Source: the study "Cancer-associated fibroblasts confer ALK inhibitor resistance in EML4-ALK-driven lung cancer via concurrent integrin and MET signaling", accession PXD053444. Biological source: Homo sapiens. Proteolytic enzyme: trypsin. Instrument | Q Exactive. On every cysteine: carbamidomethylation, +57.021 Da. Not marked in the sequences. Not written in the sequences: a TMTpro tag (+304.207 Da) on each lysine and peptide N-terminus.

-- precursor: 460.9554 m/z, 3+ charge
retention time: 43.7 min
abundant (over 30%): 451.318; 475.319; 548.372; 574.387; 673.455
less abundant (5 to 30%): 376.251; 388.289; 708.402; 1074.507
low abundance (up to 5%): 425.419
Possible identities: {"AVVVCPK": 0.99}
Theoretical neutral mass: 1379.8456 Da | Error: -0.9 ppm | Backbone bonds with an ion: 6 of 6 | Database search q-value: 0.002 | From protein: Heterogeneous nuclear ribonucleoprotein U (HNRNPU, Q00839) | Location: 603-609 | Species: Homo sapiens | Measured neutral mass: 1379.844 Da | Order not shown by the fragments: none
Annotated peaks: b1+ 376.251 | y1+ 451.318 | b2+ 475.319 | y2+ 548.372 | b3+ 574.387 | b4+ 673.455 | y3+ 708.402